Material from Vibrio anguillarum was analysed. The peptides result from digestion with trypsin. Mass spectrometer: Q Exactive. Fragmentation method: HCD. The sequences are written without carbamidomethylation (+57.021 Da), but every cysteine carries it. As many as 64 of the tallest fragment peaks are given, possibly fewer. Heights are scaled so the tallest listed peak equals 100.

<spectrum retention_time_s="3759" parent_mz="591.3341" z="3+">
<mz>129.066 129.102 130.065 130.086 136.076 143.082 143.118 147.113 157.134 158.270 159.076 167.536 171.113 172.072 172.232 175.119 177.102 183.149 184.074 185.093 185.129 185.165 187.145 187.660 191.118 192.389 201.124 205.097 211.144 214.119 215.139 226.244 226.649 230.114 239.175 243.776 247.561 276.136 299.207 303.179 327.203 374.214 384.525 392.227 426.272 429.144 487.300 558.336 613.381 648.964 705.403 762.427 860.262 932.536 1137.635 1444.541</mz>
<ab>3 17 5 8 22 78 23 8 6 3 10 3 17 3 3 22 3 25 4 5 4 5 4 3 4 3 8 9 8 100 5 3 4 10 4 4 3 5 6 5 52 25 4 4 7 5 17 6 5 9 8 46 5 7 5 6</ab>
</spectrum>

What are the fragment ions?
y1 (175.119); y2 (303.179); y3 (374.214); y4 (487.300); y5 (558.336); y6 (705.403); y7 (762.427); y9 (932.536); b1 (143.082); b2 (214.119); b3 (327.203); b4 (426.272); a3 (299.207); int GA (129.066); int GI-CO (143.118); int AL-CO (157.134); int TG (159.076); int GI (171.113); int NG (172.072); int GF-CO (177.102); int AL (185.129); int VT (201.124); int GF (205.097); int TGA (230.114); int GFA (276.136)

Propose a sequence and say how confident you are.
[+43.0058]-VALVTGAANGIGFAIAQR
Reliability: probable, 90%